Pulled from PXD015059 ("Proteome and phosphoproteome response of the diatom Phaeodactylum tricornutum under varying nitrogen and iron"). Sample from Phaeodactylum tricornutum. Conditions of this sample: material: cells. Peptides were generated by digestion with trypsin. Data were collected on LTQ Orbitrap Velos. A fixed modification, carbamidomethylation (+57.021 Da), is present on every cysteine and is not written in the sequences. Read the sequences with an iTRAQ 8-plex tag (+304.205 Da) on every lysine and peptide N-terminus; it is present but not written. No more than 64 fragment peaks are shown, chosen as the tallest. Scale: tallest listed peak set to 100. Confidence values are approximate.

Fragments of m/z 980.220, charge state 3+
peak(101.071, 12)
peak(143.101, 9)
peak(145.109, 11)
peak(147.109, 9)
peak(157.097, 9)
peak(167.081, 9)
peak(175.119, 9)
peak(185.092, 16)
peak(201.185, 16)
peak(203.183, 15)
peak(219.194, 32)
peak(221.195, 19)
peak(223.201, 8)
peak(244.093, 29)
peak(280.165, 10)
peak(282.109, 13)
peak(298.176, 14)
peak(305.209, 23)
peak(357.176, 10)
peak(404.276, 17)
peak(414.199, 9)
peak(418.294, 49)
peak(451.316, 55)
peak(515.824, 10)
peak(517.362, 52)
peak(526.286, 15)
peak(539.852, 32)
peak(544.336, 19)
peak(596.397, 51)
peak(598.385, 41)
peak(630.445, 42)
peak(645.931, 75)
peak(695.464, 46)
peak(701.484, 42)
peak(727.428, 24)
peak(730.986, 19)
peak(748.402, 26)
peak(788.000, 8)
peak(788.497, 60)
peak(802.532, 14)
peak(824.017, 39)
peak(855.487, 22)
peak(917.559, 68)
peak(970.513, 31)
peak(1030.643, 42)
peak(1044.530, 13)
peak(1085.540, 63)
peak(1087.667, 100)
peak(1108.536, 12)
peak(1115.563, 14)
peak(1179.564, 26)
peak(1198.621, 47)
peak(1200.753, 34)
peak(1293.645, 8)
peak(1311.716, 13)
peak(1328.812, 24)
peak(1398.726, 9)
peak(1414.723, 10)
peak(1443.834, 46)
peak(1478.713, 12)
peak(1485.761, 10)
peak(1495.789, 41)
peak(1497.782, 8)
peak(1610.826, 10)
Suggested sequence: LVLATDLGLQDPSLLDDQEFK, probability 99%
PTMs: only the fixed ones | Explained intensity: 61% | Bonds covered: 20 of 20 | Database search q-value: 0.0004 | Protein: Uncharacterized protein (PHATRDRAFT_44924, B7FW47) | Position in protein: 92-112 | Measured neutral mass: 2937.638 Da | Order not shown by the fragments: none
Ions assigned: {"imm. Q": 101.071, "internal PS-CO": 157.097, "internal PS-H2O": 167.081, "internal PS": 185.092, "internal QD": 244.093, "internal PSL-H2O": 280.165, "internal PSL": 298.176, "internal LQD": 357.176, "internal GLQD": 414.199, "b1": 418.294, "y1": 451.316, "b2": 517.362, "internal PSLLD": 526.286, "y2": 598.385, "b3": 630.445, "b4": 701.484, "y3": 727.428, "y10^2+": 748.402, "b5": 802.532, "y4": 855.487, "b6": 917.559, "y5": 970.513, "b7": 1030.643, "y6": 1085.540, "b8": 1087.667, "y7": 1198.621, "b9": 1200.753, "y8": 1311.716, "b10": 1328.812, "y9": 1398.726, "b11": 1443.834, "y10": 1495.789, "y11": 1610.826}